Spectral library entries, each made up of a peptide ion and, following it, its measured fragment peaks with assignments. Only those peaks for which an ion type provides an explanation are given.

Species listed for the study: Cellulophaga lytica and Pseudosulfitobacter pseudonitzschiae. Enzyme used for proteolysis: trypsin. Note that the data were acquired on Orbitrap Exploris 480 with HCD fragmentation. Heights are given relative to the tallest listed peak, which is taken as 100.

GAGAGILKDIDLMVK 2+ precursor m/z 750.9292
1255.661[51] = b13, 1244.733[42] = y11, 1124.628[55] = b12, 1074.631[100] = y9, 1011.541[64] = b11, 961.547[71] = y8,
833.437[49] = y7, 686.905[50] = y13^2, 490.308[61] = y4, 427.229[41] = b6, 399.234[52] = a6, 314.146[50] = b5,
246.182[64] = y2, 147.113[80] = y1, 129.102[57] = y1-H2O, 104.053[59] = M immonium
Match confidence: firm

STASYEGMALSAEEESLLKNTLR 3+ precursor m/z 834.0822
1602.864[10] = y14, 1489.784[38] = y13, 1402.754[22] = y12, 1331.714[23] = y11, 1202.677[23] = y10, 1156.583[24] = y21^2,
1121.063[42] = y20^2, 1077.547[40] = y19^2, 1073.631[18] = y9, 996.008[74] = y18^2, 987.009[15] = y18-H2O^2, 944.590[21] = y8,
931.490[100] = y17^2, 902.981[21] = y16^2, 837.458[56] = y15^2, 801.937[41] = y14^2, 745.391[43] = y13^2, 744.473[19] = y6,
701.877[16] = y12^2, 631.390[25] = y5, 503.294[23] = y4, 492.210[14] = b5-H2O, 350.135[7] = internal YEG, 347.156[19] = b4,
329.146[23] = b4-H2O, 293.112[10] = internal YE, 242.114[54] = b3-H2O, 189.087[33] = b2, 175.119[8] = y1, 171.076[45] = b2-H2O,
161.092[22] = a2, 159.077[7] = internal AS, 136.075[22] = Y immonium
Match confidence: firm

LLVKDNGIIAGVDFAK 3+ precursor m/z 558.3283
853.517[55] = b8, 836.489[9] = b8-NH3, 820.456[47] = y8, 740.431[84] = b7, 707.372[100] = y7, 636.335[87] = y6,
579.314[9] = y5, 480.244[19] = y4, 462.239[10] = y4-H2O, 365.218[21] = y3, 272.125[7] = internal GVD, 227.175[15] = b2,
218.149[11] = y2, 201.124[84] = y2-NH3, 199.181[22] = a2, 185.128[9] = internal IA, 157.134[9] = internal IA-CO, 147.113[10] = y1,
129.102[15] = y1-H2O, 120.081[47] = F immonium
Match confidence: firm

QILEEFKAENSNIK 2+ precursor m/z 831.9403
1421.728[24] = y12, 1386.657[4] = b12-NH3, 1308.642[16] = y11, 1179.600[16] = y10, 1050.560[18] = y9, 903.492[15] = y8,
823.428[100] = parent-NH3^2, 822.935[56] = parent-H2O^2, 775.395[22] = y7, 767.908[6] = y13^2, 711.369[20] = y12^2, 704.359[8] = y6,
693.335[4] = b12-H2O^2, 654.830[5] = y11^2, 613.318[5] = b5, 596.297[5] = b5-NH3, 590.305[4] = y10^2, 575.318[7] = y5,
484.277[4] = b4, 467.251[5] = b4-NH3, 466.267[4] = b4-H2O, 372.176[4] = internal LEE, 355.235[6] = b3, 338.207[6] = b3-NH3,
337.224[4] = b3-H2O, 260.197[5] = y2, 243.133[5] = internal LE, 242.150[19] = b2, 224.140[4] = b2-H2O, 214.155[27] = a2,
147.113[8] = y1, 129.102[8] = y1-H2O
Match confidence: firm